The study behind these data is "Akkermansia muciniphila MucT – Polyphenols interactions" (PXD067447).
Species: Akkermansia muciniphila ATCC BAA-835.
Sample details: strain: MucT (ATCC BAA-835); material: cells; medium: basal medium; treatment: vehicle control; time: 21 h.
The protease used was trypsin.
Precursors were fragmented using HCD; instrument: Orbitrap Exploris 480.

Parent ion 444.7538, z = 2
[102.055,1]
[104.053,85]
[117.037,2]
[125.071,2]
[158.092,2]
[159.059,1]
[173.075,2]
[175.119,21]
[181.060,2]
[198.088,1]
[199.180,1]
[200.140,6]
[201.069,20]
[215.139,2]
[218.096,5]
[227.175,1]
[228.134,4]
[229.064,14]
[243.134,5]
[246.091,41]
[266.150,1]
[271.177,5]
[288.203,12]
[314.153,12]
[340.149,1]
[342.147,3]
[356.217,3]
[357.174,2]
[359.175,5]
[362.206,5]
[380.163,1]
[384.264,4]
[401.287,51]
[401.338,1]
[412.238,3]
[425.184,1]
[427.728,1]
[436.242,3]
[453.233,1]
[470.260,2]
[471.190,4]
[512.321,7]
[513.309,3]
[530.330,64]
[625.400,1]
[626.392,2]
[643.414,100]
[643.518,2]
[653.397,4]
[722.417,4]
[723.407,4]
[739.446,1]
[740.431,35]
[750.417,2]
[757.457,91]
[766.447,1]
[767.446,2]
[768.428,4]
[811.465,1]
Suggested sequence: MNLELLR - 99%
Theoretical neutral mass: 887.4899 Da
Precursor mass error: +3.6 ppm
Cleavages seen: 6 of 6
Species: Akkermansia muciniphila
Measured neutral mass: 887.493 Da
What each peak is:
| m/z | ion |
|---|---|
| 102.055 | Imm-E |
| 104.053 | Imm-M |
| 158.092 | y1-NH3 |
| 175.119 | y1 |
| 199.180 | internal LL-CO |
| 200.140 | internal NL-CO |
| 215.139 | internal LE-CO |
| 218.096 | a2 |
| 227.175 | internal LL |
| 228.134 | internal NL |
| 229.064 | b2-NH3 |
| 243.134 | internal LE |
| 246.091 | b2 |
| 271.177 | y2-NH3 |
| 288.203 | y2 |
| 342.147 | b3-NH3 |
| 356.217 | internal LEL |
| 357.174 | internal NLE |
| 359.175 | b3 |
| 384.264 | y3-NH3 |
| 401.287 | y3 |
| 436.242 | prec-NH3(2+) |
| 470.260 | internal NLEL |
| 471.190 | b4-NH3 |
| 512.321 | y4-H2O |
| 530.330 | y4 |
| 625.400 | y5-H2O |
| 626.392 | y5-NH3 |
| 643.414 | y5 |
| 739.446 | y6-H2O |
| 740.431 | y6-NH3 |
| 757.457 | y6 |